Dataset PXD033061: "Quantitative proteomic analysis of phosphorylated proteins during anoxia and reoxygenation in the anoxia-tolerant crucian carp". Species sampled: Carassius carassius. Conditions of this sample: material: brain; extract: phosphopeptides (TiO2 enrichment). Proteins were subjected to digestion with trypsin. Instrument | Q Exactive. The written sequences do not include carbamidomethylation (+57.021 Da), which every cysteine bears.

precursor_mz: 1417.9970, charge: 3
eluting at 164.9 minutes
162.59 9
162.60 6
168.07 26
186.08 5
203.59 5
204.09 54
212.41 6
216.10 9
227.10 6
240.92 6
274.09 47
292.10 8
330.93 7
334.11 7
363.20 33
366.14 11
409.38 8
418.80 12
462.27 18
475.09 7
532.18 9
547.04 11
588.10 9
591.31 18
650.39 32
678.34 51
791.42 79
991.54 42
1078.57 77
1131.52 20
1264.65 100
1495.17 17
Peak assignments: y3 363.20; y4 462.27; y5 591.31; y6 678.34; y7 791.42; y9 991.54; y10 1078.57; y11 1264.65; y20^2+ 1131.52; b2 216.10; internal PE 227.10
Likeliest peptide: NTLLSVSTNVNNSTSESQNPEEDDGQNLWSSILSEVSTR [strong, 90%]
Modified residues: none
Chemical formula: C174H279N51O73
Error: +0.1 ppm
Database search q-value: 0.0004
Source protein: Dynein light intermediate chain (dync1li1, A0A6P6RKI6)
Location: 7-45